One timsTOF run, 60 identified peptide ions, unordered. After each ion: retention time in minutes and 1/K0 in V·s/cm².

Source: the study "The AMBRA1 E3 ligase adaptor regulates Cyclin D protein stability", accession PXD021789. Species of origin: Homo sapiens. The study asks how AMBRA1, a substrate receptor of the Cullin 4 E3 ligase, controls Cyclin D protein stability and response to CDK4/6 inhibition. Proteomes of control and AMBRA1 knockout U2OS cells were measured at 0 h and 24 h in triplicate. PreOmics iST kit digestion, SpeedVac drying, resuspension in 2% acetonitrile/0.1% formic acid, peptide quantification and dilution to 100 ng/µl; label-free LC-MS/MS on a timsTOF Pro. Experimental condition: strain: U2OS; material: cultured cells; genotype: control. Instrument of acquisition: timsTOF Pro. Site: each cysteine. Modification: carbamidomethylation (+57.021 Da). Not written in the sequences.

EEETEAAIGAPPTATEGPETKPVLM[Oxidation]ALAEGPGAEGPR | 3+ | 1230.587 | 24.8 min | 1.183
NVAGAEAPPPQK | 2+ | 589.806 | 5.1 min | 0.881
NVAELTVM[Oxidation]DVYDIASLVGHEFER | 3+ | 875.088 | 44.0 min | 1.088
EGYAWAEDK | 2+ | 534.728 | 11.2 min | 0.868
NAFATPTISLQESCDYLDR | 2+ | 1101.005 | 25.3 min | 1.230
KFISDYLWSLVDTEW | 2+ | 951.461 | 40.1 min | 1.137
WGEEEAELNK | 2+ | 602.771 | 11.7 min | 0.909
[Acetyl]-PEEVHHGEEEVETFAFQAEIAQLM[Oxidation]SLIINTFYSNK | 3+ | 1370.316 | 47.1 min | 1.215
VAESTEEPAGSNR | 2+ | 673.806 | 0.9 min | 0.928
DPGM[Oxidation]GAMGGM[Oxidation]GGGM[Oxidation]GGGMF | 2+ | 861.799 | 18.3 min | 1.062
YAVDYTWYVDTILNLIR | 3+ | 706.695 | 46.8 min | 0.936
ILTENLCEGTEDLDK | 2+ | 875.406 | 18.3 min | 1.098
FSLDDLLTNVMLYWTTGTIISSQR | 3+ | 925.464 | 47.1 min | 1.143
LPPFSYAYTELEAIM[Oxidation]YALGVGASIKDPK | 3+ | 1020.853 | 43.2 min | 1.215
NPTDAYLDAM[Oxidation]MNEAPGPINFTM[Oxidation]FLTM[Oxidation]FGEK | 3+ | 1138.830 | 39.5 min | 1.144
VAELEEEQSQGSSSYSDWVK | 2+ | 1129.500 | 19.3 min | 1.225
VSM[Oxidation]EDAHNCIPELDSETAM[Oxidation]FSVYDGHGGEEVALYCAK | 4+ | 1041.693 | 24.9 min | 1.190
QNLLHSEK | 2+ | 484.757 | 0.5 min | 0.856
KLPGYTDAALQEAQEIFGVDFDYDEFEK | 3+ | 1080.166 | 37.3 min | 1.127
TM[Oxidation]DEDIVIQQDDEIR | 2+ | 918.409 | 17.2 min | 1.100
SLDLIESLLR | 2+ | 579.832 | 32.8 min | 0.898
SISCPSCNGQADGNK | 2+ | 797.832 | 4.5 min | 1.009
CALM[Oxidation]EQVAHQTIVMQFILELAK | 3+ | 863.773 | 39.6 min | 1.086
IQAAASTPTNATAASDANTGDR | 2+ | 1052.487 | 9.6 min | 1.192
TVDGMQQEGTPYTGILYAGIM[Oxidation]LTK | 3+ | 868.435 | 31.3 min | 1.106
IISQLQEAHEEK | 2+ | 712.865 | 9.2 min | 1.041
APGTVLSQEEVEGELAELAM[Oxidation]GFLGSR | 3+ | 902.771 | 42.2 min | 1.121
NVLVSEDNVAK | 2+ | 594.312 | 11.2 min | 0.927
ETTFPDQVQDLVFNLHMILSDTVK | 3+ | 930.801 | 43.7 min | 1.035
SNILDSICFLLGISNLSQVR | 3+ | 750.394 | 45.1 min | 1.027
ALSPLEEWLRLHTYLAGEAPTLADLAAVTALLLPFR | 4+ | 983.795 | 47.0 min | 1.224
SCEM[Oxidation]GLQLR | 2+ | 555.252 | 10.1 min | 0.887
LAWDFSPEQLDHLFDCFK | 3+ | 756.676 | 38.2 min | 0.921
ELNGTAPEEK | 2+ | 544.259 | 3.3 min | 0.856
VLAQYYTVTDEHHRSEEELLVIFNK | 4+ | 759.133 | 25.4 min | 0.977
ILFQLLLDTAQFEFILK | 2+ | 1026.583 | 46.3 min | 1.231
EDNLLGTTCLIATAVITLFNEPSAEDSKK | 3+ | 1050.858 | 46.3 min | 1.230
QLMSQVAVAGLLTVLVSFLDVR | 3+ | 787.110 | 47.2 min | 1.101
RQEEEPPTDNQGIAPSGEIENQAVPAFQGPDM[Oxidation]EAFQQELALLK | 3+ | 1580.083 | 31.8 min | 1.230
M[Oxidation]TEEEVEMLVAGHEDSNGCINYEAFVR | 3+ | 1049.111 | 27.2 min | 1.069
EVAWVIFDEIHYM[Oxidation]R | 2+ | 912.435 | 29.0 min | 1.178
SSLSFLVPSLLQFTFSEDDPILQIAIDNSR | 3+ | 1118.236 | 47.0 min | 1.124
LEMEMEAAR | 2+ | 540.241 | 12.8 min | 0.866
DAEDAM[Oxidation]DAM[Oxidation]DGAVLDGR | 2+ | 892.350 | 12.3 min | 1.075
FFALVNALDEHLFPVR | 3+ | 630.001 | 35.3 min | 0.954
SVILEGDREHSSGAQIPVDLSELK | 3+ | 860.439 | 22.9 min | 1.025
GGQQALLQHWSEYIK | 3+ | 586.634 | 24.2 min | 0.885
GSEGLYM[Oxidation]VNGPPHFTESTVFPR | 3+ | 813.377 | 23.4 min | 0.967
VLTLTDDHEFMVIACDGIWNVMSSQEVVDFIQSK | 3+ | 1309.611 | 43.1 min | 1.184
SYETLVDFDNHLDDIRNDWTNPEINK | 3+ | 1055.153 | 28.3 min | 1.123
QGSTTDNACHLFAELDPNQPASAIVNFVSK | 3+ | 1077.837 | 32.9 min | 1.086
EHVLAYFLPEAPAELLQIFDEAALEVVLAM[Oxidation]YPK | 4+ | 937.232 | 47.1 min | 1.103
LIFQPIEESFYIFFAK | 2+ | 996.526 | 42.9 min | 1.201
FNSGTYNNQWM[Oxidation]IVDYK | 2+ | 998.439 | 21.7 min | 1.160
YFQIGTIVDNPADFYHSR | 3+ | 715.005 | 26.7 min | 0.946
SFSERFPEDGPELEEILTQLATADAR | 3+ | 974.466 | 37.4 min | 1.025
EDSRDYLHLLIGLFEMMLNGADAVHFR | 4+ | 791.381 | 47.0 min | 1.008
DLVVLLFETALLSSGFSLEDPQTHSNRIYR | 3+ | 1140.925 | 46.3 min | 1.206
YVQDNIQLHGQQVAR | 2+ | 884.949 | 12.4 min | 1.114
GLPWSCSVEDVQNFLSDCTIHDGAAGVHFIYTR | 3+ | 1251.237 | 35.1 min | 1.228